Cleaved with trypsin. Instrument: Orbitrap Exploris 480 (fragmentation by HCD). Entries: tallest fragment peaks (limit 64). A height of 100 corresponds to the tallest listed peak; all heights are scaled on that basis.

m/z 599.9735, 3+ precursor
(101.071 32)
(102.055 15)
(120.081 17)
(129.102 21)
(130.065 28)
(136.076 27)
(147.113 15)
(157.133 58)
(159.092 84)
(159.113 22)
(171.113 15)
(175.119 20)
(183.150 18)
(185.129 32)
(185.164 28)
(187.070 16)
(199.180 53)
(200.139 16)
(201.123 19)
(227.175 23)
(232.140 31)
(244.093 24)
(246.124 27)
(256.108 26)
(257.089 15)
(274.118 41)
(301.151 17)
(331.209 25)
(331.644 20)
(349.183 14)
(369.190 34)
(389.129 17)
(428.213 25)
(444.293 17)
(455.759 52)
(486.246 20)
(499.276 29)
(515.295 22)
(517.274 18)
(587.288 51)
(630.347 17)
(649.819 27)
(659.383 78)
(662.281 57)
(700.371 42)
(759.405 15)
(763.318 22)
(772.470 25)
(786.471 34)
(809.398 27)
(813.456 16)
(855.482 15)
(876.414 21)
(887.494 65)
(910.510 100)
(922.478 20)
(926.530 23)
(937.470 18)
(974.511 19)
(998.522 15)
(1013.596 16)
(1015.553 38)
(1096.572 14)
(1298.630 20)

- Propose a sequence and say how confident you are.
  1. WSLISDGEPIITHSSR - 99%

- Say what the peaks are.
  175.119,y1
349.183,y3
486.246,y4
587.288,y5
700.371,y6
813.456,y7
910.510,y8
455.759,y8^2
1096.572,y10
1298.630,y12
649.819,y12^2
274.118,b2
256.108,b2-18
369.190,b3-18
246.124,a2
389.129,internal SDGE
102.055,immonium E
159.092,immonium W
Likely also present: ALQDISQLVGR, charge 2, m/z 600.34; its peaks: b2 185.129, y2 232.140, y3 331.209, b4 428.213, y4 444.293, y6 659.383, y7 772.470, y8 887.494, y9 1015.553